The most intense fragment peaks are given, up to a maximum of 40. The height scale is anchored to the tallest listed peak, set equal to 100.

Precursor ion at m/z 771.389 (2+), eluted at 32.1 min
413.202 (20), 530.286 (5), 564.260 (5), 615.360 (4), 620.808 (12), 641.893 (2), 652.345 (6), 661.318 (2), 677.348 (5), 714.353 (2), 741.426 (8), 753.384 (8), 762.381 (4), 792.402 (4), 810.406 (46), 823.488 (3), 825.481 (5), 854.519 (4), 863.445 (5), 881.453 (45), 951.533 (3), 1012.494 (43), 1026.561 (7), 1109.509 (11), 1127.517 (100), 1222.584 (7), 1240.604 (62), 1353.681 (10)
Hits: {"STILDMAGTFSDKR": 0.99}
PTMs: none
Formula: C65H108N18O23S
Calculated monoisotopic mass: 1540.7555 Da
Assigned peaks: 652.35 y5; 753.38 y6; 810.41 y7; 881.45 y8; 1012.49 y9; 1127.52 y10; 564.26 y10^2; 1240.60 y11; 620.81 y11^2; 1353.68 y12; 677.35 y12^2; 530.29 b5; 661.32 b6; 792.40 y7-H2O; 863.45 y8-H2O; 1109.51 y10-H2O; 1222.58 y11-H2O; 714.35 b7-H2O; 762.38 precursor-H2O^2

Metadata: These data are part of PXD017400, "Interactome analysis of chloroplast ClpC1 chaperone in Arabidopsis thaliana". Sampled organism(s): Arabidopsis thaliana. Experimental condition: material: rosette leaf, StrepTactin affinity eluate. Cleavage enzyme: trypsin. Source instrument: Q Exactive.